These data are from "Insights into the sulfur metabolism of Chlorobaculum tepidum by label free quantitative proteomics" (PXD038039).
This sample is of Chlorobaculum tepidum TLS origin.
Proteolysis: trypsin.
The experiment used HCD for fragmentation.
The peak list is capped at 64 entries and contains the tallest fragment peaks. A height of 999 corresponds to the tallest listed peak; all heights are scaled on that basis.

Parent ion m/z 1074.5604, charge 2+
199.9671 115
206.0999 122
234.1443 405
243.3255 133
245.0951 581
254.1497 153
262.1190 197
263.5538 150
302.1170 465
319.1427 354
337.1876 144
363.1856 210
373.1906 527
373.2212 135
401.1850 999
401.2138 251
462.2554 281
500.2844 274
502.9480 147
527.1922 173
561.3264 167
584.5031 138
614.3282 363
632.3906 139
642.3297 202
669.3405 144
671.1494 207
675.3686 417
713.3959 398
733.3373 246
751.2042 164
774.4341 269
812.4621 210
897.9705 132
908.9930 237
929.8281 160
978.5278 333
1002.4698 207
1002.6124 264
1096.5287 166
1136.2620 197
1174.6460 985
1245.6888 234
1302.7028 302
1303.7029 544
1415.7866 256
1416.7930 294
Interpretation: GGFAPM[+15.9949]GVIGAPVGFVNVVESK, almost certain
PTMs: oxidation on M6 | Elemental formula: C98H154N24O28S | Theoretical neutral mass: 2147.1085 Da | Precursor error: -1.1 ppm | Intensity explained: 52% | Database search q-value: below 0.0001 | Protein match: Precorrin-3B C17-methyltransferase/precorrin-8X methylmutase (cbiCH, Q8KFE0) | Position in protein: 411-432 | Observed mass: 2147.106 Da | Residues the ladder does not order: G1-F3, A4-V8, P12-V13, G14-F15, S21-K22
Peak assignments:
199.9671 115 unassigned
206.0999 122 unassigned
234.1443 405 y2
243.3255 133 unassigned
245.0951 581 unassigned
254.1497 153 internal PVG
262.1190 197 b3
263.5538 150 unassigned
302.1170 465 internal PM[+15.9949]G
319.1427 354 unassigned
337.1876 144 unassigned
363.1856 210 y3
373.1906 527 unassigned
373.2212 135 unassigned
401.1850 999 internal PM[+15.9949]GV
401.2138 251 unassigned
462.2554 281 y4
500.2844 274 internal PVGFV
502.9480 147 unassigned
527.1922 173 unassigned
561.3264 167 y5
584.5031 138 unassigned
614.3282 363 internal PVGFVN
632.3906 139 unassigned
642.3297 202 unassigned
669.3405 144 unassigned
671.1494 207 unassigned
675.3686 417 y6
713.3959 398 unassigned
733.3373 246 b8
751.2042 164 unassigned
774.4341 269 y7
812.4621 210 unassigned
897.9705 132 unassigned
908.9930 237 unassigned
929.8281 160 unassigned
978.5278 333 y9
1002.4698 207 unassigned
1002.6124 264 unassigned
1096.5287 166 unassigned
1136.2620 197 unassigned
1174.6460 985 y11
1245.6888 234 y12
1302.7028 302 y13
1303.7029 544 unassigned
1415.7866 256 y14
1416.7930 294 y14 13C